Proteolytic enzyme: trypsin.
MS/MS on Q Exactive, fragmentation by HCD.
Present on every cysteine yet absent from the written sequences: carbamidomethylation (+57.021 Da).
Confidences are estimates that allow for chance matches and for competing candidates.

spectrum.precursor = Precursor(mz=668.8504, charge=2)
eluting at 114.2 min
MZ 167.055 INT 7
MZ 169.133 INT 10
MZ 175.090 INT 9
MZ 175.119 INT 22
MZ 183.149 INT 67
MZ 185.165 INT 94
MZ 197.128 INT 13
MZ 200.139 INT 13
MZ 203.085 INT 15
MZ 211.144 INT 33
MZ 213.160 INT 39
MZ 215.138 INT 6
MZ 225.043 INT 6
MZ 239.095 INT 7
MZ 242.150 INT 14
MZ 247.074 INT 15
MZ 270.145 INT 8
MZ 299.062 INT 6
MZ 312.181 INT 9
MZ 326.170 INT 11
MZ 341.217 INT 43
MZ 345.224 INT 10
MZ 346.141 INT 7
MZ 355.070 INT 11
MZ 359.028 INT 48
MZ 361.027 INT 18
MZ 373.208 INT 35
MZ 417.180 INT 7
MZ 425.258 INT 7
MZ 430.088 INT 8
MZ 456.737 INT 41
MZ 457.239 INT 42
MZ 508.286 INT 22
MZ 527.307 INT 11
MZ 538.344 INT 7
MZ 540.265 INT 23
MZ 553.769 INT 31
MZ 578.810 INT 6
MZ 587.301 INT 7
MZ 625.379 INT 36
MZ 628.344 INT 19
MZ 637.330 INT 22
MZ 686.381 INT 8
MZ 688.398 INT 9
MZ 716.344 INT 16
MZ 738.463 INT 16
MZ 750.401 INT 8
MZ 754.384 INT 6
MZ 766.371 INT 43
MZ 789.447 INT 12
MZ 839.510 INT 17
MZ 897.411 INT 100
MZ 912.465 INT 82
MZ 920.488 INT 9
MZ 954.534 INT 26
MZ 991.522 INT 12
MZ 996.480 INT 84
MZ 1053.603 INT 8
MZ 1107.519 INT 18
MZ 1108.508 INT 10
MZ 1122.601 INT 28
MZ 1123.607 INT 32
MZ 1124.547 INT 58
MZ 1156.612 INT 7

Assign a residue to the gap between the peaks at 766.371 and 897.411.
The match is methionine (M): gap 131.040, residue mass 131.040.

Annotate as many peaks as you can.
175.119 -> y1; 345.224 -> y3; 508.286 -> y4; 637.330 -> y5; 766.371 -> y6; 897.411 -> y7; 996.480 -> y8; 1124.547 -> y9; 213.160 -> b2; 341.217 -> b3; 1107.519 -> y9-NH3; 553.769 -> y9-H2O++; 185.165 -> a2

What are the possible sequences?
1. VLQVMEEYGLR, 99%
Probable co-eluting peptide: VIPLPVEVDPEK/2 at m/z 667.88, with 373.208 -> y3; 587.301 -> y5; 716.344 -> y6; 912.465 -> y8; 1122.601 -> y10